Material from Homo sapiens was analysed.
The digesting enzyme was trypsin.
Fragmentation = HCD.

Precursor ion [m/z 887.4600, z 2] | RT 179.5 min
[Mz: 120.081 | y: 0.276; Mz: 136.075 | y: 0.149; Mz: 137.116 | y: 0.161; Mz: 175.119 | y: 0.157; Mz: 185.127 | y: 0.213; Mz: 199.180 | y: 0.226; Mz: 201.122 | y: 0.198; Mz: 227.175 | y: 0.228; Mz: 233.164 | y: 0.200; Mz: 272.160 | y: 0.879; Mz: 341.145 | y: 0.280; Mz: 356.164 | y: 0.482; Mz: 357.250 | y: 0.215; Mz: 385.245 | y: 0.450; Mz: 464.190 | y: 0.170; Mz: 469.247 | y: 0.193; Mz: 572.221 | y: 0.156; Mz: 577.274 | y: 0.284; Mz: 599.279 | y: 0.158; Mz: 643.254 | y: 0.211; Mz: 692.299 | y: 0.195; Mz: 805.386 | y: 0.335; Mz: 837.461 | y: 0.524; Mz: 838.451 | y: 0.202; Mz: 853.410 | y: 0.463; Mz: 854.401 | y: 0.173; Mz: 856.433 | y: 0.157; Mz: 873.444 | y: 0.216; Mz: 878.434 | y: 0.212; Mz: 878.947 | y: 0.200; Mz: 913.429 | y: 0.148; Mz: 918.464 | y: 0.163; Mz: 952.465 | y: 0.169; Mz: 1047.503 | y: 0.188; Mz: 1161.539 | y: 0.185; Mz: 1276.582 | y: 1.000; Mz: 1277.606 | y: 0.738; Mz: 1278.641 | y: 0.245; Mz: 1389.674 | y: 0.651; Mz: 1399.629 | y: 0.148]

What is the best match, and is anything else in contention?
TGIILN[+0.9840]NELLDLC[+57.0215]ER [95%]

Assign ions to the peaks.
y1 175.119
II-CO internal 199.180
II internal 227.175
b3 272.160
a4 357.250
b4 385.245
y3 464.190
y4 577.274
y5 692.299
y6 805.386
b8 856.433
precursor-NH3^2+ 878.947
y7 918.464
y8 1047.503
y9 1161.539
y10 1276.582
y11 1389.674

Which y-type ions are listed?
y1, y3, y4, y5, y6, y7, y8, y9, y10 and y11.

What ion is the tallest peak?
m/z 1276.582 = y10; the last 10 residues (NNELLDLCER), charge 1+.

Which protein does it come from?
Glutathione hydrolase 5 proenzyme (GGT5, P36269), residues 420 to 434.